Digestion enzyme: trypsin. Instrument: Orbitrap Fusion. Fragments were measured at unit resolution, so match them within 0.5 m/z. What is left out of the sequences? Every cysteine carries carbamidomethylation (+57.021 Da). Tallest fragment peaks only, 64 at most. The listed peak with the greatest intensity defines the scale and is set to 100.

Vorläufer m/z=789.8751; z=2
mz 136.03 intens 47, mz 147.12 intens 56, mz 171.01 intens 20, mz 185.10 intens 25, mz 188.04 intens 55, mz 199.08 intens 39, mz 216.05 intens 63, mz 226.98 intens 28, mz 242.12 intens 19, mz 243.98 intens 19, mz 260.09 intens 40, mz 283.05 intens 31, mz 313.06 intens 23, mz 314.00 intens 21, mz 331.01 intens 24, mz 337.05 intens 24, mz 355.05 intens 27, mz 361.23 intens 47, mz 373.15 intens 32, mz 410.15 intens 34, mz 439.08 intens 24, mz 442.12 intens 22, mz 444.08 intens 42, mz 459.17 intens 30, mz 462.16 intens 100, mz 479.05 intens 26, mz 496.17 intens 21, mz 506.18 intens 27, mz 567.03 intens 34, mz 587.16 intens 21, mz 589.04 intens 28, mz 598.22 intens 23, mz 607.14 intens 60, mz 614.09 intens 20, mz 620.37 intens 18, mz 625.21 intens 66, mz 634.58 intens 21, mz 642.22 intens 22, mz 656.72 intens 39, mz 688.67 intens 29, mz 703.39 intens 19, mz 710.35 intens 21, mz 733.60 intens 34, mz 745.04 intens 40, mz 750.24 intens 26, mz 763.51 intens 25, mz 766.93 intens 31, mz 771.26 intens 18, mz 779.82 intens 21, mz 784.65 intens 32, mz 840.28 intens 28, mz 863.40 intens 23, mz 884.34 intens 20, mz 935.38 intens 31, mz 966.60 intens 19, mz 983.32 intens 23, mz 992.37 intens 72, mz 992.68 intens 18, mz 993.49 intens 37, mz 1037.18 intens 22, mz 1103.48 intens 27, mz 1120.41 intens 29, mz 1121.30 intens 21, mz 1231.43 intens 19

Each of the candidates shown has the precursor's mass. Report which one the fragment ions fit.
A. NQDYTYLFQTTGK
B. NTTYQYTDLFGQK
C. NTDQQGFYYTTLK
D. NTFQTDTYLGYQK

Best fit: C
b and y ions that find a matching peak: 2 for A, 4 for B, 12 for C and 3 for D.

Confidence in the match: 99%
Peak assignments:
147.12: y1
260.09: y2
361.23: y3
462.16: y4
625.21: y5
935.38: y7
992.37: y8
1120.41: y9
216.05: b2
331.01: b3
459.17: b4
587.16: b5
242.12: y2-H2O
771.26: y6-NH3
1103.48: y9-NH3
313.06: b3-H2O
442.12: b4-NH3
188.04: a2
136.03: imm(Y)
1121.30: y9 isotope